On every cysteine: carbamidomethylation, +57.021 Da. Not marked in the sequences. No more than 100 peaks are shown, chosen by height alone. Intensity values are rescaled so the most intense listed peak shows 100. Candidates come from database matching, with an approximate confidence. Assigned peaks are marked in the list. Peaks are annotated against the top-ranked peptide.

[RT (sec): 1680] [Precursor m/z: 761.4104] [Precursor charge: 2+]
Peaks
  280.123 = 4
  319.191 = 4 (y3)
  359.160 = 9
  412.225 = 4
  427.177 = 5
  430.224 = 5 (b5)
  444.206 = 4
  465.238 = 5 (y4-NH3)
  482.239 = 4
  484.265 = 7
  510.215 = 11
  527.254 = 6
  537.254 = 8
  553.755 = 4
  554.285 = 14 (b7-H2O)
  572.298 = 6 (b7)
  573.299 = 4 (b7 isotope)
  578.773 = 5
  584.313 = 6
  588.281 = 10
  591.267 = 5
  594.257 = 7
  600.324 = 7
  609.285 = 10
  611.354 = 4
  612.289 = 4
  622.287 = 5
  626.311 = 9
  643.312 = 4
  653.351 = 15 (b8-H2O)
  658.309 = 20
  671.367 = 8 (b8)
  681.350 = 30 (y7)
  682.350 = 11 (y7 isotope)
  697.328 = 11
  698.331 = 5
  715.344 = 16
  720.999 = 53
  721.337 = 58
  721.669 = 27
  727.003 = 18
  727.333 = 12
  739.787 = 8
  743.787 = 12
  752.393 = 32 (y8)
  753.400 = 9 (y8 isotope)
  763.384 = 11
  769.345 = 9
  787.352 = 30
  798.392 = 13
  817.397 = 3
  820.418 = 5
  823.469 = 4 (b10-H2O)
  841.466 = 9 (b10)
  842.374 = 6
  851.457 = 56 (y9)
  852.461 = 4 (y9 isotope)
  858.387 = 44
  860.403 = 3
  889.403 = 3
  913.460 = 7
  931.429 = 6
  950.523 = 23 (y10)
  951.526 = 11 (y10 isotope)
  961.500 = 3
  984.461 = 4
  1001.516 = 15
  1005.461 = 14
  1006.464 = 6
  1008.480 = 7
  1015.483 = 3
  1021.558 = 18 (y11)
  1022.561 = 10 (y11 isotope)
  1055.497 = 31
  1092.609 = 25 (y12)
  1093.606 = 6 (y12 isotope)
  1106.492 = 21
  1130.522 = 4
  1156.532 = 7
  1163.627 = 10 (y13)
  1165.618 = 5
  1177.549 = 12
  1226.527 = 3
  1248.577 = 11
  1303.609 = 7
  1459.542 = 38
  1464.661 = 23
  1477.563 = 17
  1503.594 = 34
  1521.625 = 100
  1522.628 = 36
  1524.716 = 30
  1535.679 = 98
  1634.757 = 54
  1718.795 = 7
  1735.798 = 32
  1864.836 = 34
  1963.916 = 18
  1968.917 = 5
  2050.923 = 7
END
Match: SVTAAAAVVAGAAYTAK
Conf.: 90%
Mods: none
Calculated mass: 1520.8199 Da
Share of listed intensity explained: 21%
Bond coverage: 8 of 16
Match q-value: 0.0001
Termini: one end was not made by the enzyme
Residues whose order the peaks leave open: S1-A4, G11-Y14, T15-K17

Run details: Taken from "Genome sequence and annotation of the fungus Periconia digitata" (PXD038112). Origin (species): Periconia digitata. Sample conditions: strain: Y3 (CNCM I-4278); material: mycelium. The sample was digested using trypsin. The instrument was timsTOF Pro.